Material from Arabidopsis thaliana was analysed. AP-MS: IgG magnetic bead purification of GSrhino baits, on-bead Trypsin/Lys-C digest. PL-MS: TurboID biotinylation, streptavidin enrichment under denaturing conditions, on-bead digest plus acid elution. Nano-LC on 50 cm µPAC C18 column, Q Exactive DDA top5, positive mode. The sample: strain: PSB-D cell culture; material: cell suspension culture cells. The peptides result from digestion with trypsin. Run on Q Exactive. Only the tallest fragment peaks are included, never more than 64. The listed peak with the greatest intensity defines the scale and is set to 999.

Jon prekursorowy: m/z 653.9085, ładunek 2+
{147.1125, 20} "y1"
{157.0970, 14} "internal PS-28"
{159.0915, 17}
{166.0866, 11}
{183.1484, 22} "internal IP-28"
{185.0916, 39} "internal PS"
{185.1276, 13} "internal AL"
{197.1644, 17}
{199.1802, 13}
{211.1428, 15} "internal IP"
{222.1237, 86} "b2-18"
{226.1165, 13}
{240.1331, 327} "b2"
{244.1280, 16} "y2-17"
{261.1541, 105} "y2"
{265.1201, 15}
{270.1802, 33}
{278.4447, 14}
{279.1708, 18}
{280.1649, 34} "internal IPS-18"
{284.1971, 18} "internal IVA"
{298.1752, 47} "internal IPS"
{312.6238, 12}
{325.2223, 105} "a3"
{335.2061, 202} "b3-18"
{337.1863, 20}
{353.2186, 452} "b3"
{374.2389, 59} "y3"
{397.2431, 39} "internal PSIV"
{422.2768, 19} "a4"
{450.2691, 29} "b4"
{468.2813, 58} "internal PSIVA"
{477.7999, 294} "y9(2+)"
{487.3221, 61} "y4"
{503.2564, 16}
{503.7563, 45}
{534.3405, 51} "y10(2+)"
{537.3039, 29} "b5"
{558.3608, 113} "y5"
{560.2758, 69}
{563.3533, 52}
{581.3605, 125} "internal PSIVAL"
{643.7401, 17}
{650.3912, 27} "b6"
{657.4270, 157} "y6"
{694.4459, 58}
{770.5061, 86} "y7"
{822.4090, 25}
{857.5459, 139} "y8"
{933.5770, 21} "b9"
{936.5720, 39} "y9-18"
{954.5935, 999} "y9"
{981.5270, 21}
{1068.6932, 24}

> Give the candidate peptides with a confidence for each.
[Gln->pyro-Glu]-QKIPSIVALINK, probability 99%

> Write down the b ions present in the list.
b2, b3, b4, b5, b6 and b9.

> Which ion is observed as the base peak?
m/z 954.5935 corresponds to y9, i.e. the last 9 residues (PSIVALINK), charge 1+.